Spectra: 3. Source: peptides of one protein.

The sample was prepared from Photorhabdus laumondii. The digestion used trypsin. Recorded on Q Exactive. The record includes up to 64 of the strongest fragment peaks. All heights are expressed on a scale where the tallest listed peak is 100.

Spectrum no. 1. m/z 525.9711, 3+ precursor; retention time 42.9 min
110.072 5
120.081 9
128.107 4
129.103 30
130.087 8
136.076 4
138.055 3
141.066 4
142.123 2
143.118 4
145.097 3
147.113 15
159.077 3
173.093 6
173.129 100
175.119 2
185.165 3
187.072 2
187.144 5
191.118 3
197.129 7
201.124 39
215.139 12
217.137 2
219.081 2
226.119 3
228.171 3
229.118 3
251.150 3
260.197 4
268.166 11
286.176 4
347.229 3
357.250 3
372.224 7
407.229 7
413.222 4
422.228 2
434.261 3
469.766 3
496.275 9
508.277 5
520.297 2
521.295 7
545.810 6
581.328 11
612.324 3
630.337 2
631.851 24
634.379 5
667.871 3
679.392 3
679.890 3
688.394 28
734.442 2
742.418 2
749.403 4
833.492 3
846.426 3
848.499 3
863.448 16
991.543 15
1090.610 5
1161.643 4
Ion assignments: y1 147.11; y2 260.20; y3 347.23; y4 434.26; y5 521.30; y6 634.38; y7 749.40; y8 863.45; y9 991.54; y9²⁺ 496.28; y10 1090.61; y10²⁺ 545.81; y11 1161.64; y11²⁺ 581.33; y12²⁺ 631.85; y13²⁺ 688.39; b2 201.12; y1-H2O 129.10; y1-NH3 130.09; y8-NH3 846.43; y13-H2O²⁺ 679.39; a2 173.13; precursor-NH3³⁺ 520.30; internal TA-CO 145.10; internal TA 173.09; internal IT-CO 187.14; internal IT-H2O 197.13; internal IT 215.14; internal VK 228.17; internal DL 229.12; internal ITA-H2O 268.17; internal ITA 286.18; y13-H2O²⁺ isotope 679.89
Top candidate: TVITAVKNDLSSSLK
Confidence: secure

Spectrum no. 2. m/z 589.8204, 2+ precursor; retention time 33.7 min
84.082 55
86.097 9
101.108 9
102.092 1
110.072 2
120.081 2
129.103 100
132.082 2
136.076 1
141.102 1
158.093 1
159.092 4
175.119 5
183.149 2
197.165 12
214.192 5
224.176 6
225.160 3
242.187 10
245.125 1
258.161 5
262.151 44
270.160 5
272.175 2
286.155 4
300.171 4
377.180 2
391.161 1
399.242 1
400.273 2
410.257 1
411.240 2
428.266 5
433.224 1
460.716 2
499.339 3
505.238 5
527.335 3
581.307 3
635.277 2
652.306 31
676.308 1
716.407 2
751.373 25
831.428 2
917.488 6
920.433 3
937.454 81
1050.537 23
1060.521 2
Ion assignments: y1 175.12; y2 262.15; y3 377.18; y4 505.24; y5 652.31; y6 751.37; y7 937.45; y8 1050.54; b2 242.19; b3 428.27; b4 527.34; b7 917.49; y1-NH3 158.09; y2-NH3 245.13; y5-NH3 635.28; y7-NH3 920.43; y7-NH3²⁺ 460.72; b2-H2O 224.18; b2-NH3 225.16; b3-H2O 410.26; b3-NH3 411.24; a1 101.11; a2 214.19; a3 400.27; a4 499.34; precursor-NH3²⁺ 581.31; internal WV-CO 258.16; internal IW-CO 272.18; internal WV 286.16; internal IW 300.17; internal FQD 391.16; internal IWV 399.24; internal WVF 433.22; immonium K-NH3 84.08; immonium L/I 86.10; immonium F 120.08; immonium W 159.09
Top candidate: KIWVFQDSR
Confidence: secure

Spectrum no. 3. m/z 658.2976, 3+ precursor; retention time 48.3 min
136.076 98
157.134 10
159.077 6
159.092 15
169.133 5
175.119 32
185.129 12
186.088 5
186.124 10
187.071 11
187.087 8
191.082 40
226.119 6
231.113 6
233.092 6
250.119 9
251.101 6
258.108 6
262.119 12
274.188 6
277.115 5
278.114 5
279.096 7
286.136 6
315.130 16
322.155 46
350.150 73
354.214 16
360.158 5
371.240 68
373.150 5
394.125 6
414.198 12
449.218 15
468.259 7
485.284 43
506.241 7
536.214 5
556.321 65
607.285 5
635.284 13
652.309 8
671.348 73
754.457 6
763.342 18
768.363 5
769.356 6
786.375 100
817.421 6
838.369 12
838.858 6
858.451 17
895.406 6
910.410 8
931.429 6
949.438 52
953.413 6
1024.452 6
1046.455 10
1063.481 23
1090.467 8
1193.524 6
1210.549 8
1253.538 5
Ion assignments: y1 175.12; y2 274.19; y3 371.24; y3²⁺ 186.12; y4 485.28; y5 556.32; y6 671.35; y7 786.38; y8 949.44; y9 1063.48; y10 1210.55; b2 350.15; b3 449.22; b4 506.24; b5 635.28; b6 763.34; b7 910.41; b8 1024.45; y3-NH3 354.21; y4-NH3 468.26; y7-H2O 768.36; y7-NH3 769.36; y8-H2O 931.43; y9-NH3 1046.46; y10-NH3 1193.52; a2 322.16; a5 607.29; internal GE-CO 159.08; internal AN 186.09; internal GE 187.07; internal NY-CO 250.12; internal YD-CO 251.10; internal EQ 258.11; internal FN 262.12; internal NY 278.11; internal YD 279.10; internal VGE 286.14; internal GEQ 315.13; internal YDD 394.13; internal VGEQ 414.20; immonium Y 136.08; immonium W 159.09
Top candidate: YWVGEQFNYDDANPVR
Confidence: secure

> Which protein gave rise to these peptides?
Uncharacterized protein (GPY51_05945, A0A6L9JHU2).

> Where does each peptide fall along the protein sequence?
TVITAVKNDLSSSLK (24-38), KIWVFQDSR (90-98), YWVGEQFNYDDANPVR (106-121).

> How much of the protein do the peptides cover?
Out of 149 residues, 40; that is 27%.